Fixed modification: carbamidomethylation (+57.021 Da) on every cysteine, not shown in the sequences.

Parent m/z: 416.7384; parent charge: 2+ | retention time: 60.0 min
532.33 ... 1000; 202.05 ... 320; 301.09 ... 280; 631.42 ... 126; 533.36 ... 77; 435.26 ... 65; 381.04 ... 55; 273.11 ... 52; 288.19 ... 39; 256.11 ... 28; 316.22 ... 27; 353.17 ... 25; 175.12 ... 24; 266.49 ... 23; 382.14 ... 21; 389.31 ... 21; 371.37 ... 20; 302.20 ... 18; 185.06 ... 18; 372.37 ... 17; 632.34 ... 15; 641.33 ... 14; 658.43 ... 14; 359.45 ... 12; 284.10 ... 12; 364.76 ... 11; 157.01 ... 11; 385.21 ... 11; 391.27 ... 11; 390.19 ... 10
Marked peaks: 175.12 is y1 +R, 288.19 is y2 +L, 435.26 is y3 +F, 532.33 is y4 +P, 631.42 is y5 +V, 316.22 is y5^2, 202.05 is b2 +SN, 301.09 is b3 +V, 381.04 is b4-NH3, 273.11 is a3, 533.36 is y4 isotope, 632.34 is y5 isotope
Suggested sequence: SNVPFLR
P(correct): 0.99
Other possibilities: -
Modified residues: none
Chemical formula: C38H61N11O10
Matched intensity: 88%
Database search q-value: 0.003
Organism: Mesomycoplasma hyopneumoniae
Neutral mass: 831.462 Da
Order not shown by the fragments: S1-N2

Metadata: The study's record names Mesomycoplasma hyopneumoniae 232 and Mycoplasma feriruminatoris. Whole-proteome label-free shotgun comparison of a slow-growing mycoplasma (M. hyopneumoniae) and a fast-growing one (M. feriruminatoris) to study proteome features linked to growth rate. Cells of each species were grown in their own medium, lysed with urea or SDS buffer, with two biological replicates per condition and species. Sample conditions: strain: 232; material: cells; medium: Hayflick medium without glucose with 0.5% sodium pyruvate; time: 48 h growth. enzyme=trypsin. Acquired on LTQ Orbitrap Velos with CID. The fragment scans are low resolution (about ±0.5 m/z).